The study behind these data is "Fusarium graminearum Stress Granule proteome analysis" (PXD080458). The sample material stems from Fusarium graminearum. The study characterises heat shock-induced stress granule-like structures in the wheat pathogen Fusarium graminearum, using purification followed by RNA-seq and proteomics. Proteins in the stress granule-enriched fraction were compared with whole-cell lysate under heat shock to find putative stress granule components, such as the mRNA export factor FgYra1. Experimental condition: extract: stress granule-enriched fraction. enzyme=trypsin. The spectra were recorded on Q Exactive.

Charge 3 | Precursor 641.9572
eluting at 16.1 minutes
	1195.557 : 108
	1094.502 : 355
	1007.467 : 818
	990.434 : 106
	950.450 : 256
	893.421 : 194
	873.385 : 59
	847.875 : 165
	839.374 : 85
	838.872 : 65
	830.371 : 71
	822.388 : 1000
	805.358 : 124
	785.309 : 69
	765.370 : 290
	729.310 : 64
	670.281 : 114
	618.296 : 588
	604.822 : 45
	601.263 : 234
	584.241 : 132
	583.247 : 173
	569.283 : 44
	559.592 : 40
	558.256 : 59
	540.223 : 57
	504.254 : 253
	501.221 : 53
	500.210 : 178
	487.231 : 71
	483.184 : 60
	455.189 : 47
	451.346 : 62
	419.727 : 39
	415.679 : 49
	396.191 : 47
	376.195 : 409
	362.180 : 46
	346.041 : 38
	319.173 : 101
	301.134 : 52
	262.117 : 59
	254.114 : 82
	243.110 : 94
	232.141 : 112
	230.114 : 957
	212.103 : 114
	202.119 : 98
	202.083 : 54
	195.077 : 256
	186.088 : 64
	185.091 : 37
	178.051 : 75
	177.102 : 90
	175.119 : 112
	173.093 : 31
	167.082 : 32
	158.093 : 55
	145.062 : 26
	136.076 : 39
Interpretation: TQPSSGGNTSGGAGFNQGSGR 0.99
Modifications: none
Chemical formula: C75H118N28O32
Theoretical neutral mass: 1922.8467 Da
Precursor error: +1.6 ppm
Share of listed intensity explained: 80%
Bonds covered: 15 of 20
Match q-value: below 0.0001
Precursor neutral mass: 1922.850 Da
Order not shown by the fragments: T1-Q2, P3-G6, G7-N8
Fragment ions:
- 822.388: y8
- 230.114: b2
- 1007.467: y11
- 618.296: y6
- 376.195: y4
- 1094.502: y12
- 765.370: y7
- 950.450: y10
- 504.254: y5
- 601.263: y6-NH3
- 893.421: y9
- 500.210: internal PSSGGN
- 847.875: y19^2+
- 805.358: y8-NH3
- 212.103: b2-H2O
- 232.141: y2
- 175.119: y1
- 1195.557: y13
- 990.434: y11-NH3
- 319.173: y3
- 202.119: a2
- 243.110: internal NQ
- 839.374: y19-NH3^2+
- 487.231: y5-NH3
- 830.371: b9
- 838.872: y19-H2O^2+
- 186.088: internal QG
- 729.310: b8
- 558.256: b6
- 158.093: y1-NH3
- 202.083: internal SGG
- 396.191: b4-H2O
- 185.091: internal PS
- 167.082: internal PS-H2O
- 145.062: internal SG